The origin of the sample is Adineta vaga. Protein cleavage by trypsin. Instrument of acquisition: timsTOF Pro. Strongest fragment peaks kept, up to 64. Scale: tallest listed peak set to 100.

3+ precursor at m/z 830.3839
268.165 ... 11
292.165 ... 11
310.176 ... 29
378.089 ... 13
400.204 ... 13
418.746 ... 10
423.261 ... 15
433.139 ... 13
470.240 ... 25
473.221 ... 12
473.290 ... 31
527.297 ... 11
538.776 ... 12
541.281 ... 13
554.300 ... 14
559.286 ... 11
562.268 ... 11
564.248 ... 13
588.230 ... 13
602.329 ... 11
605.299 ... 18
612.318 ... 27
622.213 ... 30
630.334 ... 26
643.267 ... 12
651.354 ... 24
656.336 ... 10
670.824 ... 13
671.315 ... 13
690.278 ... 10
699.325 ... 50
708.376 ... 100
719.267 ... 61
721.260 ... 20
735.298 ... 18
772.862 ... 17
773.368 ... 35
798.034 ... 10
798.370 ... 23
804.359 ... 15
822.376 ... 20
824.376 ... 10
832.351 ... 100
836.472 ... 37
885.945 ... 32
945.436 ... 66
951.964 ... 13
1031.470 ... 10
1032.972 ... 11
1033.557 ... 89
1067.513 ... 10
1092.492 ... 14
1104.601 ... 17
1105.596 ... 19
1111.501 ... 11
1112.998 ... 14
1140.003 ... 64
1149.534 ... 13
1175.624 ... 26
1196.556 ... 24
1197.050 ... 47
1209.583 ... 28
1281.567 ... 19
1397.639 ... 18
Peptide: PLGC(cam)C(cam)MILFGMDEEKGPMLYK
How sure: confident, 99%
PTMs: carbamidomethylation on C4 and carbamidomethylation on C5; Molecular formula: C109H173N25O31S5; Mass error: -1.4 ppm; Intensity explained: 61%
Ion assignments: 832.35 is b7+, 708.38 is y6+, 945.44 is b8+, 1140.00 is y19++, 719.27 is b6+, 699.33 is y12++, 1197.05 is y20++ isotope, 836.47 is y7+, 885.95 is y15++, 310.18 is y2+, 1209.58 is y10+, 1196.56 is y20++, 651.35 is y5+, 798.37 is y20+++ isotope, 605.30 is y10++, 1397.64 is y12+, 772.86 is y13++, 423.26 is y3+, 804.36 is a7+, 554.30 is y4+, 1092.49 is b9+, 1149.53 is b10+, 588.23 is b5+, 433.14 is GMDE internal, 670.82 is y11++, 378.09 is GC(cam)C(cam) internal, 538.78 is y9-H2O++, 292.17 is y2-H2O+, 268.17 is b3+, 1111.50 is y18++, 1031.47 is y17++, 418.75 is y7++, 798.03 is y20+++, 824.38 is precursor-H2O+++